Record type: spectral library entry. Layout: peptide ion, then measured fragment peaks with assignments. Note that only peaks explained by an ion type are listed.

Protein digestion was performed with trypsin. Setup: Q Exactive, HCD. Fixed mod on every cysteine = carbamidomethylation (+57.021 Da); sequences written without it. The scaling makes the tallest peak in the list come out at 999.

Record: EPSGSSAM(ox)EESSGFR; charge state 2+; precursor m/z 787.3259
145.061	273	SG internal
175.119	564	y(1)+
199.108	101	a(2)+
209.093	354	b(2)-H2O+
214.083	338	SGS-H2O internal
232.094	104	SGS internal
277.086	97	M(ox)E internal
296.127	152	b(3)-H2O+
353.146	512	b(4)-H2O+
379.210	328	y(3)+
440.181	493	b(5)-H2O+
466.241	335	y(4)+
553.277	775	y(5)+
682.316	751	y(6)+
722.811	384	y(14)++
778.323	107	precursor-H2O++
778.812	96	precursor-NH3++
811.359	888	y(7)+
894.393	473	y(8)-CH4SO+
958.395	999	y(8)+
965.440	398	y(9)-CH4SO+
1029.438	743	y(9)+
1116.467	908	y(10)+
1203.493	130	y(11)+
1347.551	270	y(13)+
Match confidence: high, 99%